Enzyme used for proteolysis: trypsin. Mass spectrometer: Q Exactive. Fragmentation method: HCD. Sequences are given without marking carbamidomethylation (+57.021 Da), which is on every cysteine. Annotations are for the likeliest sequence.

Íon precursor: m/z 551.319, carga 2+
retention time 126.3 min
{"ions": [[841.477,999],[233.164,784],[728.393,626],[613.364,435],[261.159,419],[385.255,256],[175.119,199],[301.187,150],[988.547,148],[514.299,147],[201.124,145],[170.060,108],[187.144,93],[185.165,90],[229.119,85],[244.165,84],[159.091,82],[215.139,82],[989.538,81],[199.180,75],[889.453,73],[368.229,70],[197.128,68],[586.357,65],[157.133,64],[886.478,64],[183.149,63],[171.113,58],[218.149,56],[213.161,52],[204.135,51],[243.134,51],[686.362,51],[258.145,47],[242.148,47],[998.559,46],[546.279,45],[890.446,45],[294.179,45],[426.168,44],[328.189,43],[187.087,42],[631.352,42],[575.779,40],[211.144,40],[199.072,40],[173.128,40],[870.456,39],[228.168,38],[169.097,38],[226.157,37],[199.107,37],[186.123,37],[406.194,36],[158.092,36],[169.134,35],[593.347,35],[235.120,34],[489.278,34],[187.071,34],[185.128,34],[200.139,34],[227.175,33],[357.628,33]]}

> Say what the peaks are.
y1	175.12
y3	385.26
y4	514.30
y5	613.36
y6	728.39
y7	841.48
y8	988.55
b2	261.16
b4	489.28
y1-NH3	158.09
y3-NH3	368.23
a2	233.16
int. PL-CO	183.15
int. LD-CO	201.12
int. PL	211.14
int. LD	229.12
int. LDV	328.19

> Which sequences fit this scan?
LFLDVEPLR
How sure: high, 99%

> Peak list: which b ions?
b2 and b4.

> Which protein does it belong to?
UDP-N-acetylglucosamine--N-acetylmuramyl-(pentapeptide) pyrophosphoryl-undecaprenol N-acetylglucosamine transferase (murG, O67238), residues 51 to 59.

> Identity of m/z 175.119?
m/z 175.119 = y1; the last residue (R), charge 1+.